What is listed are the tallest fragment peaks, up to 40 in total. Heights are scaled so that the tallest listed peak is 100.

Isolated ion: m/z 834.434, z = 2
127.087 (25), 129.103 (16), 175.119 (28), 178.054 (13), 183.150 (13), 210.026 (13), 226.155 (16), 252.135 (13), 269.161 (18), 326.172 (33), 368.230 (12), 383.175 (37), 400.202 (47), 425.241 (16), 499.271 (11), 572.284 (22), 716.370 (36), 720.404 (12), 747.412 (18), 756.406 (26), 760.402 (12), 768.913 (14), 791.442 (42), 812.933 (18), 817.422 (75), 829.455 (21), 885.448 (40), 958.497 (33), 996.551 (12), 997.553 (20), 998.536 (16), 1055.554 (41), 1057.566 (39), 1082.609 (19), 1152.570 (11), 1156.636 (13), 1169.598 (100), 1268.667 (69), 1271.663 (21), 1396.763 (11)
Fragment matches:
* 1169.598 = y10
* 1268.667 = y11
* 400.202 = b3
* 1055.554 = y9
* 885.448 = y7
* 383.175 = b3-NH3
* 175.119 = y1
* 756.406 = y6
* 572.284 = y4
* 747.412 = y13^2
* 226.155 = internal PK
* 998.536 = y8
* 499.271 = b4
* 1152.570 = y10-NH3
* 1396.763 = y12
ID: [Carbamyl]-MPKVNGIEAISYFR (75%) / MPK[Carbamyl]VNGIEAISYFR (10%)
The site of the modification is ambiguous.
Measured neutral mass: 1666.853 Da

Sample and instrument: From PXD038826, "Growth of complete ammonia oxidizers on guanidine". The sample was prepared from Candidatus Nitrospira inopinata. Proteins were subjected to digestion with trypsin. Acquired on Q Exactive HF with HCD.